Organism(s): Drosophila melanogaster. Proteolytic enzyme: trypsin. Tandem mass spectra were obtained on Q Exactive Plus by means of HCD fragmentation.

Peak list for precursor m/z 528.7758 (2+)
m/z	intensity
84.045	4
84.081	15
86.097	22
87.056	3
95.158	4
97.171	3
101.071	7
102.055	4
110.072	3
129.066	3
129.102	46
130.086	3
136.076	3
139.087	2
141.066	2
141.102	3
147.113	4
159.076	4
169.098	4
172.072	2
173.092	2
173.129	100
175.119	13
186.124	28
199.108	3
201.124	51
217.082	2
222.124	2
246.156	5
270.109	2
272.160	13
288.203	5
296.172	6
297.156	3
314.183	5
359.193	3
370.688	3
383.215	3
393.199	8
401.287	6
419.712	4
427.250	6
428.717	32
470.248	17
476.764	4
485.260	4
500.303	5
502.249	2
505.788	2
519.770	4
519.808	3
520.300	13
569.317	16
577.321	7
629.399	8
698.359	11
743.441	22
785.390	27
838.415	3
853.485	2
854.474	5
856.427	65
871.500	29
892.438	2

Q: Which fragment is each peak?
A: {"84.045": "imm. E-H2O", "86.097": "imm. L/I", "102.055": "imm. E", "110.072": "imm. H", "141.066": "int AS-H2O", "159.076": "int AS", "173.129": "a2", "175.119": "y1", "201.124": "b2", "217.082": "int SE", "246.156": "y2", "272.160": "b3", "359.193": "b4", "383.215": "y3", "393.199": "y7²⁺", "419.712": "y8-H2O²⁺", "428.717": "y8²⁺", "470.248": "y4", "485.260": "y9²⁺", "519.770": "prec-H2O²⁺", "569.317": "y5", "698.359": "y6", "785.390": "y7", "838.415": "y8-H2O", "856.427": "y8"}

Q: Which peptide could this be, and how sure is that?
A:
1) SIASEVSHAR | 0.99
Further peaks fit a co-eluting peptide: GKQNVEILR (2+), giving b2 186.124, y2 288.203, b3 314.183, y3 401.287, y5 629.399, y6 743.441, y7 871.500